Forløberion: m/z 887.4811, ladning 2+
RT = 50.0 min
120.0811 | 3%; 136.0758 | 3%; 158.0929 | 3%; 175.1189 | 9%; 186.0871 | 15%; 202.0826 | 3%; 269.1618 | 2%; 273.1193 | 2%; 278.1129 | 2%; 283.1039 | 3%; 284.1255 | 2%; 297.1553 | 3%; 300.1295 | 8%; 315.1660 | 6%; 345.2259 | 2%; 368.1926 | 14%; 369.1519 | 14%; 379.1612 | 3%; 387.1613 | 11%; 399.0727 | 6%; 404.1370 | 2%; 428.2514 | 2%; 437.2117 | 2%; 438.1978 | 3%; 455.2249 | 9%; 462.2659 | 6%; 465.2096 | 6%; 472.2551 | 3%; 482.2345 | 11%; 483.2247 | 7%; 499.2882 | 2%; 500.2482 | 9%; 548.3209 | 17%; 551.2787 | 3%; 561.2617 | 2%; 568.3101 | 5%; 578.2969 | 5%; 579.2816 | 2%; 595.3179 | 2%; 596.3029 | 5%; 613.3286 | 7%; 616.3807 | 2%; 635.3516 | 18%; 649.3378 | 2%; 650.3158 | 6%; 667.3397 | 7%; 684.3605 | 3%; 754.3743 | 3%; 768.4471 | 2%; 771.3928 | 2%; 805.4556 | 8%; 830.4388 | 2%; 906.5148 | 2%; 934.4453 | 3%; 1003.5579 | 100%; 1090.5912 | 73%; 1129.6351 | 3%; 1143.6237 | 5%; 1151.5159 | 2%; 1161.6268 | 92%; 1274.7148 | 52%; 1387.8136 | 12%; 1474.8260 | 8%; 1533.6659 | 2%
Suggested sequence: NANSLLASPTGLSPYLR
Probability correct: 0.99
Error: +3.1 ppm
Intensity explained: 83%
Residues whose order the peaks leave open: N1-A2, G11-L12, P14-L16
Explained peaks: 136.0758 [Y immonium] | 158.0929 [a2] | 175.1189 [y1] | 186.0871 [b2] | 202.0826 [internal NS] | 273.1193 [internal ANS] | 283.1039 [b3-NH3] | 297.1553 [internal NSL-H2O] | 300.1295 [b3] | 315.1660 [internal NSL] | 369.1519 [b4-H2O] | 387.1613 [b4] | 428.2514 [internal NSLL] | 472.2551 [a5] | 482.2345 [b5-H2O] | 483.2247 [b5-NH3] | 500.2482 [b5] | 548.3209 [y4] | 595.3179 [b6-H2O] | 596.3029 [b6-NH3] | 613.3286 [b6] | 635.3516 [y5] | 667.3397 [b7-NH3] | 684.3605 [b7] | 754.3743 [b8-NH3] | 771.3928 [b8] | 805.4556 [y7] | 906.5148 [y8] | 1003.5579 [y9] | 1090.5912 [y10] | 1143.6237 [y11-H2O] | 1161.6268 [y11] | 1274.7148 [y12] | 1387.8136 [y13] | 1474.8260 [y14]

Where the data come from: This one is from Homo sapiens. Fragmentation was carried out by HCD.